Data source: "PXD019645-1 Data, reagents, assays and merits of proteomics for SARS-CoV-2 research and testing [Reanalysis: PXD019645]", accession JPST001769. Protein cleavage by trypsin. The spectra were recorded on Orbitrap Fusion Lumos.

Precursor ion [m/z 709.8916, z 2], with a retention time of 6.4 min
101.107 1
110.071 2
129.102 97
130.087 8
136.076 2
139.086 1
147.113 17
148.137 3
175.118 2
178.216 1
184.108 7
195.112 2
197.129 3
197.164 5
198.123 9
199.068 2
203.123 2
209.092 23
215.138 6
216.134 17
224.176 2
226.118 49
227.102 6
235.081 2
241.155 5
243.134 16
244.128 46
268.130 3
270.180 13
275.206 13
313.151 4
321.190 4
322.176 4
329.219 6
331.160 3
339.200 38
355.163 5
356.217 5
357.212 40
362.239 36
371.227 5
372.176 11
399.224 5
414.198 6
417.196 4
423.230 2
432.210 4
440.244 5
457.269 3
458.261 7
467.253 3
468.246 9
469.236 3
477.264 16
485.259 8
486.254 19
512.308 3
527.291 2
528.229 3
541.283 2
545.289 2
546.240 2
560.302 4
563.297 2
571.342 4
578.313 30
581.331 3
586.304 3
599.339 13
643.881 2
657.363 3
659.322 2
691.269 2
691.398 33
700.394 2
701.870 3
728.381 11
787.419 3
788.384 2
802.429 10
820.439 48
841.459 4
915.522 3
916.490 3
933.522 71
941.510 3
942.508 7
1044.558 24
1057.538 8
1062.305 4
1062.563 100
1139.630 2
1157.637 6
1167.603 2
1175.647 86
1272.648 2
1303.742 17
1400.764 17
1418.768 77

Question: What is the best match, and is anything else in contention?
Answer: DKLELEITDSKK, 99%

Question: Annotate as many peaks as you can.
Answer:
147.113  y1 +K
275.206  y2 +K
362.239  y3 +S
477.264  y4 +D
578.313  y5 +T
691.398  y6 +I
820.439  y7 +E
933.522  y8 +L
1062.563  y9 +E
1175.647  y10 +L
1303.742  y11 +K
244.128  b2 +DK
357.212  b3 +L
486.254  b4 +E
599.339  b5 +L
728.381  b6 +E
841.459  b7 +I
942.508  b8 +T
1057.538  b9 +D
129.102  y1-H2O
130.087  y1-NH3
560.302  y5-H2O
802.429  y7-H2O
916.490  y8-NH3
458.261  y8-H2O++
1044.558  y9-H2O
1157.637  y10-H2O
226.118  b2-H2O
227.102  b2-NH3
339.200  b3-H2O
468.246  b4-H2O
581.331  b5-H2O
216.134  a2
329.219  a3
571.342  a5
1418.768  p
197.129  int. IT-H2O
215.138  int. IT
243.134  int. LE
313.151  int. DSK-H2O
331.160  int. DSK
356.217  int. LEL
371.227  int. KLE
372.176  int. ELE
417.196  int. ITDS
432.210  int. TDSK
485.259  int. LELE
101.107  imm(K)

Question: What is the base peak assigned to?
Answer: For m/z 1062.563, the assignment is y9: the last 9 residues (ELEITDSKK), charge 1+.

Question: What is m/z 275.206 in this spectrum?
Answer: You are looking at y2 at m/z 275.206, which corresponds to the last 2 residues (KK), charge 1+.